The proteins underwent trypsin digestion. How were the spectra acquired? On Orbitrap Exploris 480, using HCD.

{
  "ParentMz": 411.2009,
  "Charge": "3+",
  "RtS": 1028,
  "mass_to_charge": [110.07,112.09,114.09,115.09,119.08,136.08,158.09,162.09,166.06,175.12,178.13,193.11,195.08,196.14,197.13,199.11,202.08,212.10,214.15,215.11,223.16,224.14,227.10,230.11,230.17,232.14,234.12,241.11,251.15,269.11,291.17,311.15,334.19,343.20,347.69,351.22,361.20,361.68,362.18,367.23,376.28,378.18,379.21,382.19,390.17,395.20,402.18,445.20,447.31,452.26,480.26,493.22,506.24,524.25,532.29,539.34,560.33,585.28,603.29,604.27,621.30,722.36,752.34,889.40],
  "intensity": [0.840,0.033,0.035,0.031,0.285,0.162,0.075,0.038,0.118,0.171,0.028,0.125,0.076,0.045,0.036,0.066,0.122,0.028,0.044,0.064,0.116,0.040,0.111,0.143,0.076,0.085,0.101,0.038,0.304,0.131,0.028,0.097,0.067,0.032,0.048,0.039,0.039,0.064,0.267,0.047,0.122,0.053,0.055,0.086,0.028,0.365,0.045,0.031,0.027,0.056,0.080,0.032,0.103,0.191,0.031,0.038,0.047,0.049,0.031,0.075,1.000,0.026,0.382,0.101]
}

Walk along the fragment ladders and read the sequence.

The precursor sits at m/z 411.2009 with charge 3+, so the neutral mass is 1230.581 Da.

Take water plus a proton (19.018) as the start and read the y series from the C-terminus:
y1 175.12: +156.10 = R
y2 232.14: +57.02 = G
y3 395.20: +163.06 = Y
y4 524.25: +129.05 = E
y5 621.30: +97.05 = P
y6 752.34: +131.04 = M
y7 889.40: +137.06 = H
From the last y ion up to MH+: 342.19 = perhaps R + W (order unknown)

Beginning at a proton (1.007), read the b ions from the N-terminus:
b2 230.11: +229.10 = perhaps Q + T (order unknown)
b3 343.20: +113.09 = L/I
b4 480.26: +137.06 = H

Reading, N- to C-terminus: <gap 229.10>LHMPEYGR (unresolved stretches are given as masses). L is written for L/I.

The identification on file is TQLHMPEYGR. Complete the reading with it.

TQ accounts for the 229.10 gap (calc. 229.106).
The peptide's calculated mass is 1230.582 Da.

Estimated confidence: 0.99
Fragment matches: {"y1": 175.12, "y2": 232.14, "y3": 395.20, "y4": 524.25, "y5": 621.30, "y5++": 311.15, "y6": 752.34, "y7": 889.40, "y7++": 445.20, "b2": 230.11, "b3": 343.20, "b4": 480.26, "y1-NH3": 158.09, "y2-NH3": 215.11, "y3-NH3": 378.18, "y4-H2O": 506.24, "y5-H2O": 603.29, "y5-NH3": 604.27, "b2-H2O": 212.10, "a4": 452.26, "PE-CO internal": 199.11, "LH-CO internal": 223.16, "PE internal": 227.10, "HM-CO internal": 241.11, "LH internal": 251.15, "HM internal": 269.11, "QLH internal": 379.21, "LHM internal": 382.19, "PEY internal": 390.17, "immonium H": 110.07, "immonium R-NH3": 112.09, "immonium Y": 136.08}